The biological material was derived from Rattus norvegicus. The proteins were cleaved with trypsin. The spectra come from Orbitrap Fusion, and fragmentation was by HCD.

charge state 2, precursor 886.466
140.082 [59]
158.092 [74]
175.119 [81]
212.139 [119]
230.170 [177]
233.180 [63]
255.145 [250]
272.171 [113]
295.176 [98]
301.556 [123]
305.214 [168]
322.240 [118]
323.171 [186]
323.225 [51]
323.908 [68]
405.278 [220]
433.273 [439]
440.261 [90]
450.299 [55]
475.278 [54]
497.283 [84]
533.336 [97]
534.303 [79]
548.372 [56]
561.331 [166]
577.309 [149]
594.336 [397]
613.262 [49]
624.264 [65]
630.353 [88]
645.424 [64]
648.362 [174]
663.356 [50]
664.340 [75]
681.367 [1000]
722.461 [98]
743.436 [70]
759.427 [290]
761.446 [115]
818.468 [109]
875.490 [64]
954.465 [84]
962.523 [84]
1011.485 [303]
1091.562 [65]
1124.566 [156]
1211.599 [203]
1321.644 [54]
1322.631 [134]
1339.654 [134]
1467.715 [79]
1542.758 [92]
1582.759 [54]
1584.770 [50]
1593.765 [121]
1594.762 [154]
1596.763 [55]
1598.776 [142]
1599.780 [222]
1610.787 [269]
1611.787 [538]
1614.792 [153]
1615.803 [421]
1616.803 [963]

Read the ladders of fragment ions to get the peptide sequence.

Precursor neutral mass is 1770.917 Da (m/z 886.466, charge state 2+).

y ions read from the C-terminal end; the starting point is water plus a proton (19.018):
y1 175.119: +156.101 = R
y2 272.171: +97.052 = P
y4 440.261: +168.090 = a gap that fits A + P (order open)
y5 497.283: +57.022 = G
y6 594.336: +97.053 = P
y7 681.367: +87.031 = S
y? 954.465: +273.098 = a gap that fits C(+57.02) + L/I, or S + W (order open)
y? 1011.485: +57.020 = G
y? 1124.566: +113.081 = L/I
y? 1211.599: +87.033 = S
y? 1339.654: +128.055 = Q
From the final y ion to the whole peptide (MH+): 432.27 = Q with the terminal +304.21

b ions, from the N-terminus, starting at a proton (1.007):
b1 433.273: +432.266 = Q with the terminal +304.21
b2 561.331: +128.058 = Q
b3 648.362: +87.031 = S
b4 761.446: +113.084 = L/I
b5 818.468: +57.022 = G
b6 875.490: +57.022 = G
b7 962.523: +87.033 = S
b8 1091.562: +129.039 = E

These steps get as far as (+304.21)-QQSLGGSESPG[168.090]PR, leaving the gaps open. Mass does not tell L from I, so L stands for either.

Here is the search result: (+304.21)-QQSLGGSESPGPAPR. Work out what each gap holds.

168.090 Da is PA, whose residues add up to 168.090.
Calculated mass 1770.919 Da; observed 1770.917 Da.

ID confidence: confident, 99%
Assigned peaks: 158.09 y1-NH3 | 175.12 y1 | 255.15 y2-NH3 | 272.17 y2 | 305.21 whole tag | 323.17 PGPA internal | 405.28 a1 | 433.27 b1 | 440.26 y4 | 497.28 y5 | 533.34 a2 | 561.33 b2 | 577.31 y6-NH3 | 594.34 y6 | 630.35 b3-H2O | 648.36 b3 | 663.36 y7-H2O | 664.34 y7-NH3 | 681.37 y7 | 743.44 b4-H2O | 761.45 b4 | 818.47 b5 | 875.49 b6 | 954.47 y10 | 962.52 b7 | 1011.49 y11 | 1091.56 b8 | 1124.57 y12 | 1211.60 y13 | 1321.64 y14-H2O | 1322.63 y14-NH3 | 1339.65 y14